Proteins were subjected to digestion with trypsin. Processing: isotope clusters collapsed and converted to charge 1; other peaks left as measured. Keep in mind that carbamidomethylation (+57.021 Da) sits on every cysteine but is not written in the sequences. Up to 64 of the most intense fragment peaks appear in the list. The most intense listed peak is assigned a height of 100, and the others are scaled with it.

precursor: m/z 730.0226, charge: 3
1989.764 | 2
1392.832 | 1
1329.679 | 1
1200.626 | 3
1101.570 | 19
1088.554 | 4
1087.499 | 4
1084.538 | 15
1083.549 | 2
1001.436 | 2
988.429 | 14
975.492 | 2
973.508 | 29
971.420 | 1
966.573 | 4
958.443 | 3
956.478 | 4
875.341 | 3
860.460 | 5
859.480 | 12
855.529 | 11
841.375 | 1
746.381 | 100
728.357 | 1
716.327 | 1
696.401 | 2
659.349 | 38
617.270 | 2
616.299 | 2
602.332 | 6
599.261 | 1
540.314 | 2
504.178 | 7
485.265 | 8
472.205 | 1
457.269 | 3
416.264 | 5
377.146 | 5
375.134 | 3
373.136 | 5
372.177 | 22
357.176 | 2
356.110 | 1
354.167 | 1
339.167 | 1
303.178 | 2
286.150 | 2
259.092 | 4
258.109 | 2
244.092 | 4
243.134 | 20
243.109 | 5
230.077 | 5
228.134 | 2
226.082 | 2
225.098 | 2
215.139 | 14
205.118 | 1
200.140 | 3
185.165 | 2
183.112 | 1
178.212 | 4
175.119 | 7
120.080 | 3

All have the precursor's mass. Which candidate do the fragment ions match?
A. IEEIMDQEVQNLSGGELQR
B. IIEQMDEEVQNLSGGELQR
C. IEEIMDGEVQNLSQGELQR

A, that is, IEEIMDQEVQNLSGGELQR. Tally of matched b and y ions: 16 for A, 13 for B and 8 for C.

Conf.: 99%
Ion assignments:
175.119  y1+
200.140  internal-VQ-CO
215.139  a2+
228.134  internal-VQ
243.109  internal-QN
243.134  b2+
244.092  internal-DQ
258.109  internal-QE
259.092  internal-EE
286.150  y2-NH3+
303.178  y2+
339.167  internal-QEV-H2O
354.167  b3-H2O+
357.176  internal-QEV
372.177  b3+
373.136  internal-DQE
375.134  internal-MDQ
416.264  y3+
457.269  a4+
472.205  internal-DQEV
485.265  b4+
504.178  internal-MDQE
602.332  y5+
616.299  b5+
659.349  y6+
746.381  y7+
841.375  b7-H2O+
956.478  y9-NH3+
973.508  y9+
988.429  b8+
1083.549  y10-H2O+
1084.538  y10-NH3+
1087.499  b9+
1101.570  y10+
1200.626  y11+
1329.679  y12+